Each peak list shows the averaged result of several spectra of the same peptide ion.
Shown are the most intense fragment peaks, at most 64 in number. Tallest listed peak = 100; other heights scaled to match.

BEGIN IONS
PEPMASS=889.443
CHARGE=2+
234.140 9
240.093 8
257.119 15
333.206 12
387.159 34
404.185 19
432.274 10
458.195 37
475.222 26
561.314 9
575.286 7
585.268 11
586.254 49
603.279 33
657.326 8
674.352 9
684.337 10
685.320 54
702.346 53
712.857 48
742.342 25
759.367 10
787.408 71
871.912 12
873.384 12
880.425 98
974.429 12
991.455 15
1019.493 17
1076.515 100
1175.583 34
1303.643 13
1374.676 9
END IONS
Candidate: QQFAQVGMTPEEVVSK (prob. 99%)
Mods: none; Bonds covered: 11 of 15
Peak labels: 1076.52 y_10, 880.43 parent-H2O^2+, 787.41 y_7, 685.32 b_6-NH3, 702.35 b_6, 586.25 b_5-NH3, 458.20 b_4-NH3, 1175.58 y_11, 387.16 b_3-NH3, 603.28 b_5, 475.22 b_4, 742.34 b_7-NH3, 404.19 b_3, 1019.49 y_9, 991.46 b_9, 257.12 b_2, 1303.64 y_12, 333.21 y_3, 974.43 b_9-NH3, 873.38 b_8-NH3, 585.27 b_5-H2O, 759.37 b_7, 684.34 b_6-H2O, 432.27 y_4, 1374.68 y_13, 561.31 y_5, 234.14 y_2, 674.35 a_6, 240.09 b_2-NH3, 575.29 a_5

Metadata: Source species: Zea mays. Tandem mass spectra were obtained by CID.